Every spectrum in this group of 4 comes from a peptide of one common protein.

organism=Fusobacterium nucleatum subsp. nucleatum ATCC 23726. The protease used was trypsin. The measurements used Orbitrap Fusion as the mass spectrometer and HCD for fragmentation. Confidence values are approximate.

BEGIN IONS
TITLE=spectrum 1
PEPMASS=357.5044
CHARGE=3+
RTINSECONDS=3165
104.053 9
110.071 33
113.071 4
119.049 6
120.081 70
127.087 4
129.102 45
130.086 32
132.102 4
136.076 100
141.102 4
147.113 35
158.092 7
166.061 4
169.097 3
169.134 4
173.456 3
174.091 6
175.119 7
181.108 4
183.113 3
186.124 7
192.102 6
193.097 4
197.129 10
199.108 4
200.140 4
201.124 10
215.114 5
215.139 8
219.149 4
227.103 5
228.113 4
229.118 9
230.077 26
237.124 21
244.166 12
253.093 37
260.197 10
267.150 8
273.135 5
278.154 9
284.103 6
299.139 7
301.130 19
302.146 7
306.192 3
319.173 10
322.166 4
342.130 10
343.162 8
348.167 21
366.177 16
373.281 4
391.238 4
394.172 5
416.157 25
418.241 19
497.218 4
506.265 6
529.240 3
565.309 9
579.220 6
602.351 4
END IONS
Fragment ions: 104.05: M immonium, 110.07: H immonium, 129.10: y1-H2O, 130.09: y1-NH3, 136.08: Y immonium, 147.11: y1, 215.11: y5+++, 237.12: a2, 278.15: y2, 322.17: y5++, 366.18: internal HDL, 391.24: y3, 416.16: internal YHD, 497.22: internal HDLM, 506.27: y4, 529.24: internal YHDL, 579.22: internal YYHD
Plausible peptides: {"TYYHDLMK": "99%"}

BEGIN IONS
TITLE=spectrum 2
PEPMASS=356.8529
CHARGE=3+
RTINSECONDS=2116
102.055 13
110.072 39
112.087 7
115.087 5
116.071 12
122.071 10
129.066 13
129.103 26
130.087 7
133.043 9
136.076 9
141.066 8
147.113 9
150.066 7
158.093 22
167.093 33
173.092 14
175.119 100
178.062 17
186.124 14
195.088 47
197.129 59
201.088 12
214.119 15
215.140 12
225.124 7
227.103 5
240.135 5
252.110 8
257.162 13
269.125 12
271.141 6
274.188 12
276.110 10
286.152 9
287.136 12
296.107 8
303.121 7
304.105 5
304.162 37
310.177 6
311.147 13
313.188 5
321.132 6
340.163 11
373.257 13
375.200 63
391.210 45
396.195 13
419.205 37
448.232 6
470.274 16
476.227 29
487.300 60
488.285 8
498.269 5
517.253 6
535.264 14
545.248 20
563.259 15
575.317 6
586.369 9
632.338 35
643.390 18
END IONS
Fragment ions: 102.06: a1, 110.07: H immonium, 112.09: R-NH3 immonium, 158.09: y1-NH3, 167.09: internal GH-CO, 173.09: internal AE-CO, 175.12: y1, 195.09: internal GH, 201.09: internal AE, 215.14: a2, 225.12: b2-H2O, 252.11: internal GHG, 286.15: y2-H2O, 287.14: y2-NH3, 304.16: y2, 375.20: y3, 419.21: b4-H2O, 470.27: y4-H2O, 476.23: b5-H2O, 488.29: y4, 563.26: b6-H2O, 575.32: y5, 632.34: y6
Plausible peptides: {"ELGHGSLAER": "99%"}
Probable co-eluting peptide: AGVNVVR [z=2] - 129.07: b2, 274.19: y2, 373.26: y3, 487.30: y4, 586.37: y5, 643.39: y6

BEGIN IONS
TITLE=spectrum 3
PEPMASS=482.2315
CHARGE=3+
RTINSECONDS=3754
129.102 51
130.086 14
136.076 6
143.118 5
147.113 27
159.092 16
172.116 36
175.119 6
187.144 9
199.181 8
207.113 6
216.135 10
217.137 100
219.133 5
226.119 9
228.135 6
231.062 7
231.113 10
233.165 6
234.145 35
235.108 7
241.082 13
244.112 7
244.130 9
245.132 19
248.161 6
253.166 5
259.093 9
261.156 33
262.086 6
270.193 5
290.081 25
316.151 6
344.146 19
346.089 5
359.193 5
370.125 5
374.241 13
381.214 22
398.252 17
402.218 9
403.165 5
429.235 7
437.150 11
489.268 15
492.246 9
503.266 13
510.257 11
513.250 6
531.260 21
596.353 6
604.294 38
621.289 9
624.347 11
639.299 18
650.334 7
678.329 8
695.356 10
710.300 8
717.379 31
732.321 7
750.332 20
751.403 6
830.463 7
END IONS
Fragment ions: 129.10: y1-H2O, 130.09: y1-NH3, 147.11: y1, 216.14: y2-H2O, 234.15: y2, 381.21: y3, 402.22: b3, 403.17: internal IC[Carbamidomethyl]E, 437.15: internal C[Carbamidomethyl]EF, 492.25: y4-H2O, 503.27: a4, 510.26: y4, 513.25: b4-H2O, 531.26: b4, 621.29: y5-H2O, 639.30: y5, 650.33: a5, 678.33: b5, 750.33: y6-NH3
Plausible peptides: {"KIC[Carbamidomethyl]EFQEEFSK": "99%"}

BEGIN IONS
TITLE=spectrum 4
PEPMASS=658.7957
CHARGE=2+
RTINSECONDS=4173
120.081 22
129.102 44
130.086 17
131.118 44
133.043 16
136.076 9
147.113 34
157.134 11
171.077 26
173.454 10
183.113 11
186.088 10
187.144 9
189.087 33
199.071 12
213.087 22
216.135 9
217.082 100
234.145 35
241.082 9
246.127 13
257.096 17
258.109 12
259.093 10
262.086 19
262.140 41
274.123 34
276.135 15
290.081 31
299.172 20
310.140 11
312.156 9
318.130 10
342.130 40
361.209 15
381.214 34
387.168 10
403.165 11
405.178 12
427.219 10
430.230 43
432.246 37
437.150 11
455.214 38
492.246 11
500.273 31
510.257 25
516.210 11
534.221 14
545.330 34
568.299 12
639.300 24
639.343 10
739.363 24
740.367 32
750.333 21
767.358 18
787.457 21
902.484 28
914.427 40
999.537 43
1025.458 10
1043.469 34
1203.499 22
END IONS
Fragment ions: 120.08: F immonium, 129.10: y1-H2O, 130.09: y1-NH3, 133.04: C(cam) immonium, 147.11: y1, 216.14: y2-H2O, 234.15: y2, 246.13: a2, 274.12: b2, 381.21: y3, 387.17: internal EFQ-H2O, 403.17: b3, 405.18: internal EFQ, 437.15: internal C[Carbamidomethyl]EF, 492.25: y4-H2O, 510.26: y4, 534.22: internal EFQE, 639.30: y5, 750.33: y6-NH3, 767.36: y6, 914.43: y7, 1025.46: y8-H2O, 1043.47: y8, 1203.50: y9
Plausible peptides: {"IC[Carbamidomethyl]EFQEEFSK": "99%"}
Probable co-eluting peptide: TDTPDEIIAVDK [z=2] - 217.08: b2, 262.14: y2, 318.13: b3, 361.21: y3, 432.25: y4, 545.33: y5, 787.46: y7, 902.48: y8, 999.54: y9

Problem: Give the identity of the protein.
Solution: Polyribonucleotide nucleotidyltransferase (pnp, Q8RIA1).

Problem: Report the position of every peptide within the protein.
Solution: KICEFQEEFSK (218-228), ICEFQEEFSK (219-228), TYYHDLMK (308-315), ELGHGSLAER (413-422).

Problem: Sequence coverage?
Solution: The peptides include 29 of the 703 residues of the protein (4%).